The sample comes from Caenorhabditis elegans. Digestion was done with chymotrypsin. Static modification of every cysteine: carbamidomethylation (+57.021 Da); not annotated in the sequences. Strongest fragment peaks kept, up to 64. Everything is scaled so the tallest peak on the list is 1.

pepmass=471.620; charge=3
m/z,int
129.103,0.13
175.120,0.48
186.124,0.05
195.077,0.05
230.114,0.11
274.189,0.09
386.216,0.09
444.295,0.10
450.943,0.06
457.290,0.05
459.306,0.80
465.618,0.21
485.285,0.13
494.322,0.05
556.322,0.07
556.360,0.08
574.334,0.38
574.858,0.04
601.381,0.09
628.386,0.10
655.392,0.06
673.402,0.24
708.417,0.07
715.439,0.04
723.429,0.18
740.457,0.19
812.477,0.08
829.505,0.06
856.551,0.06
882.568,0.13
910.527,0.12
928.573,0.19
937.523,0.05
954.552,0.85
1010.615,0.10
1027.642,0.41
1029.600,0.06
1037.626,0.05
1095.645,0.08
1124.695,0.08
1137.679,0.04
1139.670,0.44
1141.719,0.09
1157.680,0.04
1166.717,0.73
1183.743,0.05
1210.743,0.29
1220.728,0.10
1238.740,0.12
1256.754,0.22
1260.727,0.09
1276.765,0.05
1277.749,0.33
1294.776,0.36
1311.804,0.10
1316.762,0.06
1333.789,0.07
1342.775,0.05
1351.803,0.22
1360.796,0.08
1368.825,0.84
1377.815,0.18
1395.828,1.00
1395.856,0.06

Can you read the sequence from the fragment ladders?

Precursor record: m/z 471.620 | charge 3+ | neutral mass 1411.838 Da.

From a start of water plus a proton (19.018), the y ions read from the C-terminal end:
y1 175.120: +156.102 = R
y2 274.189: +99.069 = V
y4 459.306: +185.117 = perhaps G + K (order unknown)
y5 574.334: +115.028 = D
y6 673.402: +99.068 = V
y7 829.505: +156.103 = R
y8 928.573: +99.068 = V
y9 1027.642: +99.069 = V
y10 1183.743: +156.101 = R
y11 1311.804: +128.061 = Q
Interval from the last y ion to the full peptide (MH+): 101.04 = T

b fragments, read from the N-terminus, starting with one proton (1.007):
b2 230.114: +229.107 = perhaps Q + T (order unknown)
b3 386.216: +156.102 = R
b4 485.285: +99.069 = V
b6 740.457: +255.172 = perhaps R + V (order unknown)
b8 954.552: +214.095 = perhaps D + V (order unknown)
b10 1139.670: +185.118 = perhaps G + K (order unknown)
b11 1238.740: +99.070 = V
Last b -> MH+ - H2O (whole peptide): 156.09 = R

These steps get as far as TQRVVRVD(185.118 Da)VR, leaving the gaps open.

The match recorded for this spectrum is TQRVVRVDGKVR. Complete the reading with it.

GK weighs 185.116, for the gap of 185.118.
The peptide's calculated mass is 1411.837 Da.

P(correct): 99%
Marked peaks: y1 (175.120), internal-GK (186.124), b2 (230.114), y2 (274.189), b3 (386.216), a4 (457.290), y4 (459.306), p-H2O^3 (465.618), b4 (485.285), y5-H2O (556.322), y5 (574.334), y6-H2O (655.392), y6 (673.402), b6-NH3 (723.429), b6 (740.457), y7-NH3 (812.477), y7 (829.505), y8 (928.573), b8-NH3 (937.523), b8 (954.552), y9-NH3 (1010.615), y9 (1027.642), b10 (1139.670), y10-NH3 (1166.717), y10 (1183.743), a11 (1210.743), b11-H2O (1220.728), b11 (1238.740), y11-NH3 (1294.776), y11 (1311.804)